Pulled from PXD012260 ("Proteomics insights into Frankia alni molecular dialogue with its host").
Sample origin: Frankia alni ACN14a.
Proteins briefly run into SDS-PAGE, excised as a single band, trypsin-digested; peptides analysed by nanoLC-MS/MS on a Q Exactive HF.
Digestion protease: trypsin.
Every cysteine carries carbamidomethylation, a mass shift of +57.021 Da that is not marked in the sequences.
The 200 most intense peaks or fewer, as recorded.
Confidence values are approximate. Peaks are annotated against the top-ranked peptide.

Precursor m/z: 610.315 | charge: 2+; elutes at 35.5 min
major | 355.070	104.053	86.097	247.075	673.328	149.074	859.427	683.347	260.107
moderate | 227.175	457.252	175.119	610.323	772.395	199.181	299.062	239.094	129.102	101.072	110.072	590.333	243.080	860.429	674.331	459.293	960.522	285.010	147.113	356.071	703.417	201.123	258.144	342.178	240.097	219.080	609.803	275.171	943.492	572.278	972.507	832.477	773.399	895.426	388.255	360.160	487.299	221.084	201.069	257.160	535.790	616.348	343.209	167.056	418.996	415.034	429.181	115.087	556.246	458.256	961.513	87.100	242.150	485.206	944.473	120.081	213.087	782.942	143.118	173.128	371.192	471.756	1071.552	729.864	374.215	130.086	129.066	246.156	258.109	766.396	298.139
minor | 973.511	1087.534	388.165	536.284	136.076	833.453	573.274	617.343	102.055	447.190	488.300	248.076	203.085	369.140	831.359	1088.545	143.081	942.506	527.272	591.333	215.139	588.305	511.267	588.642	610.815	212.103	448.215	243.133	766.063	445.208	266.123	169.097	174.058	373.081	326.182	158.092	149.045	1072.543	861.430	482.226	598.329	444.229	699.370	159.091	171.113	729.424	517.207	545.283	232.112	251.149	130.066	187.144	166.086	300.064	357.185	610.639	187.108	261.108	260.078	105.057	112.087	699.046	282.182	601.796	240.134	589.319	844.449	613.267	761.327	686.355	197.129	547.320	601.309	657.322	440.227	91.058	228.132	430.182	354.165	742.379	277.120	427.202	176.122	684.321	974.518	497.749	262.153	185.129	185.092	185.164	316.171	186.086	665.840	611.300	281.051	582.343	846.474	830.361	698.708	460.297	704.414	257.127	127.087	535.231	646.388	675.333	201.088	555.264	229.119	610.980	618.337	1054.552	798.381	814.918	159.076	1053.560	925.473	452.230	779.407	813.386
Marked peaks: 86.097 -> imm L/I, 87.100 -> imm L/I 13C, 101.072 -> imm Q, 102.055 -> imm E, 104.053 -> imm M, 105.057 -> imm M 13C, 129.102 -> y1-18, 130.086 -> y1-17, 147.113 -> y1, 232.112 -> a2, 243.080 -> b2-17, 257.160 -> y2-18, 258.144 -> y2-17, 260.107 -> b2, 261.108 -> b2 13C, 275.171 -> y2, 316.171 -> int. IMA, 371.192 -> int. QEI, 388.165 -> b3, 388.255 -> y3, 444.229 -> int. MALQ, 445.208 -> int. EIMA, 459.293 -> y4, 460.297 -> y4 13C, 471.756 -> y8-18^2, 517.207 -> b4, 535.790 -> y9-18^2, 536.284 -> y9-17^2, 590.333 -> y5, 591.333 -> y5 13C, 601.309 -> parent-18^2, 601.796 -> parent-17^2, 613.267 -> b5-17, 703.417 -> y6, 704.414 -> y6 13C, 761.327 -> b6, 942.506 -> y8-18, 943.492 -> y8-17, 960.522 -> y8, 1071.552 -> y9-17
Matches:
* MQQEIMALQK [near certain, 99%]
Formula: C51H90N14O16S2
Calculated monoisotopic mass: 1218.6101 Da
Share of listed intensity explained: 29%
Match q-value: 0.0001
From protein: Membrane protein insertase YidC (FRAAL6881, Q0RAN7)
Protein's organism: Frankia alni
Measured neutral mass: 1218.615 Da
Residues the ladder does not order: M1-Q2